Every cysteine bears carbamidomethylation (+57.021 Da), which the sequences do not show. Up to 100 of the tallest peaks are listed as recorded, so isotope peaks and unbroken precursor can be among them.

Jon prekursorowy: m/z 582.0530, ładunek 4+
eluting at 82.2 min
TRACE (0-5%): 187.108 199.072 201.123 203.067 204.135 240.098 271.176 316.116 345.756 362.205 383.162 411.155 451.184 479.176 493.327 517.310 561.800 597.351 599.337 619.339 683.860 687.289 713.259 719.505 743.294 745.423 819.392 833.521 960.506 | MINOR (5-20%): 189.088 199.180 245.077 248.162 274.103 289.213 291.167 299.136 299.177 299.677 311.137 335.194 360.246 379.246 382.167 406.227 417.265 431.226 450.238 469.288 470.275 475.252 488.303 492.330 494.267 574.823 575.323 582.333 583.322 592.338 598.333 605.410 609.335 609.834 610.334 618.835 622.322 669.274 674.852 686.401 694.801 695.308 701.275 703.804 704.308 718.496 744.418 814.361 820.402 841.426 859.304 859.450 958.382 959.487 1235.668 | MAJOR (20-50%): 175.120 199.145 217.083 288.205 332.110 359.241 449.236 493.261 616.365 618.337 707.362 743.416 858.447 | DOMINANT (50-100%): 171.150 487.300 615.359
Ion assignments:
ion	m/z
y1 +R	175.120
y2 +L	288.205
y3 +A	359.241
y4 +Q	487.300
y5 +Q	615.359
y6 +A	686.401
y7 +G	743.416
y8 +D	858.447
y9 +T	959.487
b3 +HKI	379.246
b4 +I	492.330
b5 +I	605.410
b6 +L	718.496
b7 +D	833.521
b7^2+	417.265
b9^2+ +EA	517.310
b10^2+ +D	574.823
b11 +S	1235.668
b11^2+	618.337
b12^2+ +M	683.860
b15^2+ +TDG	820.402
y2-NH3	271.176
y4-H2O	469.288
y4-NH3	470.275
y5-NH3	598.333
y6-NH3^2+	335.194
y8-NH3	841.426
b11-H2O^2+	609.335
b12-H2O^2+	674.852
internal-TD-CO	189.088
internal-TD-H2O	199.072
internal-DS	203.067
internal-TD	217.083
internal-DE	245.077
internal-ADS	274.103
internal-DEA	316.116
y3 isotope	360.246
y4 isotope	488.303
b10^2+ isotope	575.323
y5-NH3 isotope	599.337
b11-H2O^2+ isotope	609.834
y5 isotope	616.365
b11^2+ isotope	618.835
b11^2+ 2nd isotope	619.339
b6 isotope	719.505
y7 isotope	744.418
y7 2nd isotope	745.423
y8 isotope	859.450
Top hit: HKIIILDEADSMTDGAQQALR
Probability: 99%
Molecular formula: C98H165N29O34S
Theoretical neutral mass: 2324.1794 Da
Mass error: +1.5 ppm
Cleavages seen: 17 of 20
Source protein: Replication factor C subunit 2 (RFC2, P35250)
Protein positions: 135-155
Observed mass: 2324.183 Da
Order taken from the database: H1-I3, E8-A9

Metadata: Origin (species): Homo sapiens. Conditions of this sample: treatment: SP1 motif DNA; method: label-free; reduction/alkylation: TCEP and MMTS. Digestion of the proteins employed trypsin. The spectra were recorded with HCD fragmentation.